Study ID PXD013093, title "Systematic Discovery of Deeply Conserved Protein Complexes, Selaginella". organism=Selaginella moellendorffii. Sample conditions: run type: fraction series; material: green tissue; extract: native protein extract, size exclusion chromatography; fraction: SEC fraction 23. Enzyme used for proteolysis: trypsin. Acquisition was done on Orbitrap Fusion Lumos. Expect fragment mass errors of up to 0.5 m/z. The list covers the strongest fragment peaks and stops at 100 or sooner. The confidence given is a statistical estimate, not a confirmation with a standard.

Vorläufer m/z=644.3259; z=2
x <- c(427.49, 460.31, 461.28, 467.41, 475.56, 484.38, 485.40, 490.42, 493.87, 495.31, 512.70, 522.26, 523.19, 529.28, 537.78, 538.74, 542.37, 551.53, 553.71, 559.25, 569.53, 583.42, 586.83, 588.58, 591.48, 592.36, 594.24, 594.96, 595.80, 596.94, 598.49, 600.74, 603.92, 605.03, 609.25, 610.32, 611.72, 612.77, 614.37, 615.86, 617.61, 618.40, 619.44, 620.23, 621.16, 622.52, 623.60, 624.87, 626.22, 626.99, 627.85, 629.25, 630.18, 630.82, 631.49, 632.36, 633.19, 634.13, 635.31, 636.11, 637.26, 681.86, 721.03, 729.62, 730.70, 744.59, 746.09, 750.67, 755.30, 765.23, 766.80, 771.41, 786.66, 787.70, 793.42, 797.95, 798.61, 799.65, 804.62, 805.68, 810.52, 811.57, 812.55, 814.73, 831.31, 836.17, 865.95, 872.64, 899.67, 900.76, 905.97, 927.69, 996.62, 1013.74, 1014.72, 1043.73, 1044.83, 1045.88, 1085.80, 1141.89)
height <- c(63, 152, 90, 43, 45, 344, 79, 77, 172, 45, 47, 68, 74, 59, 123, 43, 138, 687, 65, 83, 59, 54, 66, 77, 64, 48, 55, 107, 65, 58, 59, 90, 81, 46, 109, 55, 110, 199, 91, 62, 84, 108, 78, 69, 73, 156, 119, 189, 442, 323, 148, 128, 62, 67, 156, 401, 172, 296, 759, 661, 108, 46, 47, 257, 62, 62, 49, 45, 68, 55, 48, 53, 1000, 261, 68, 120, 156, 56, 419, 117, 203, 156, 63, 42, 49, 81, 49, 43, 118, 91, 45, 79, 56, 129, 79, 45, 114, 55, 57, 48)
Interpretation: ADDSIGPEVEKK
Reliability: 99%
Mods: none | Elemental formula: C54H90N14O22 | Monoisotopic mass: 1286.6354 Da | Error: +1.4 ppm | Matched intensity: 34% | Bond coverage: 7 of 11 | Measured neutral mass: 1286.637 Da | Order taken from the database: D3-S4, E8-E10
Ions assigned: b5-H2O = 484.38, y10++ = 551.53, b6 = 559.25, y11++ = 609.25, y5 = 632.36, y5 13C = 633.19, parent-H2O++ = 635.31, y6 = 729.62, y6 13C = 730.70, y7 = 786.66, y7 13C = 787.70, y8 = 899.67, b10 = 1013.74, b10 13C = 1014.72